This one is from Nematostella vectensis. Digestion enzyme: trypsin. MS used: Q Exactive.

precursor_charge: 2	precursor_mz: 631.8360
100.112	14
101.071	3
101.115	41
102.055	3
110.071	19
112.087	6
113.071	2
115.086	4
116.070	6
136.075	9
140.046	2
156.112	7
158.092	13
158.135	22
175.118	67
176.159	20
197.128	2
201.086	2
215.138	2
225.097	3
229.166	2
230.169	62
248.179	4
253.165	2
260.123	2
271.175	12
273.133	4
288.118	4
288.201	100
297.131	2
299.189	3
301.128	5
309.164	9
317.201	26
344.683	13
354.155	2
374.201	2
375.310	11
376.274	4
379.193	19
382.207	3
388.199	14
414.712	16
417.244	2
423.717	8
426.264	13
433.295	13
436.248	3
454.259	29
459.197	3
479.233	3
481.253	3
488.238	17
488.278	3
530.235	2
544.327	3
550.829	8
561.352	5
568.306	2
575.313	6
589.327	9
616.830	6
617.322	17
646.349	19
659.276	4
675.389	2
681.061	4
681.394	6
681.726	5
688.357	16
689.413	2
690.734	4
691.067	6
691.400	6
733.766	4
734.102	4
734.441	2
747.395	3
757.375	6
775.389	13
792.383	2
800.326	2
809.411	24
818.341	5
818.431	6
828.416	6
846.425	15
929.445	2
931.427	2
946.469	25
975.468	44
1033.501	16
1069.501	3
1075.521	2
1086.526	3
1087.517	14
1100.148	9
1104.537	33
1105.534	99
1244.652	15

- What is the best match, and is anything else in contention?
  * (tmt)-SHYASAEIR	99%

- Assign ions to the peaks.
  y2 288.201; y1 175.118; whole tag 230.169; b7 975.468; b2 454.259; b1 317.201; y8 946.469; y7 809.411; immonium H 110.071; b5-18(2+) 379.193; y6 646.349; b3 617.322; b7(2+) 488.238; b6-18(2+) 414.712; b4 688.357; b6 846.425; b5(2+) 388.199; a2 426.264; b4(2+) 344.683; b5 775.389; y1-17 158.092; y2-17 271.175; immonium Y 136.075; a3 589.327; b6(2+) 423.717; immonium R-17 112.087; b5-18 757.375; a6 818.431; y5 575.313; b6-18 828.416; int HY 301.128; int HY-28 273.133; int SAE 288.118; b7-18(2+) 479.233; immonium E 102.055; a5 747.395; b2-18 436.248; int HYAS 459.197; y4 488.278; int AE 201.086; y3 417.244; y7-17 792.383; y8-17 929.445

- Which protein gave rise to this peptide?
  Spectrin beta chain (NEMVEDRAFT_v1g165235, A7S1C0), residues 1961 to 1969.

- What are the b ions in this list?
  b1, b2, b3, b4, b5, b6 and b7.